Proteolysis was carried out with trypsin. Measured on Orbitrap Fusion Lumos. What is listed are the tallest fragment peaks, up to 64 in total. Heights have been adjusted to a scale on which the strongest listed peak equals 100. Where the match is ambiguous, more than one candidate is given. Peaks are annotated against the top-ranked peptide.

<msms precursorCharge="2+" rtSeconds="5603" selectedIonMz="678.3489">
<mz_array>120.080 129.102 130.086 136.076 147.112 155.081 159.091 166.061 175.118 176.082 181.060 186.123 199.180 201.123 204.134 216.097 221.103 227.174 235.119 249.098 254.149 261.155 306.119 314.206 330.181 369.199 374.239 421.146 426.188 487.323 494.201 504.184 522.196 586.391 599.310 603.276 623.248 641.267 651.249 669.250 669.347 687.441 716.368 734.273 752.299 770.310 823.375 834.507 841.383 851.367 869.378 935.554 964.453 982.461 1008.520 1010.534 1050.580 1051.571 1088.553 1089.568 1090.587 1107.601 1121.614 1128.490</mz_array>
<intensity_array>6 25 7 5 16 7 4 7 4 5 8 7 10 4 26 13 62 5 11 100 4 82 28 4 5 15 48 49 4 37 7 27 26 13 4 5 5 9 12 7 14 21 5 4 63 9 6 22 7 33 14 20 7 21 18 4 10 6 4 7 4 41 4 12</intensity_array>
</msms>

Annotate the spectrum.
120.080  F immonium
129.102  y1-H2O
130.086  y1-NH3
147.112  y1
186.123  y2-H2O
199.180  int. LL-CO
201.123  int. TV
204.134  y2
221.103  a2
227.174  int. LL
249.098  b2
261.155  y3
306.119  b3
314.206  int. TVL
374.239  y4
421.146  b4
426.188  b8-H2O^2+
487.323  y5
494.201  a5
504.184  b5-H2O
522.196  b5
586.391  y6
651.249  b6-H2O
669.347  precursor-H2O^2+
687.441  y7
752.299  b7-H2O
770.310  b7
834.507  y8
841.383  a8
851.367  b8-H2O
869.378  b8
935.554  y9
964.453  b9-H2O
982.461  b9
1050.580  y10
1107.601  y11

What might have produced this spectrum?
* (-17.03)-QHGDTFTVLLGGK 99%

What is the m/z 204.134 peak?
Ion: y2. m/z: 204.134. Corresponds to the last 2 residues (GK), charge 1+.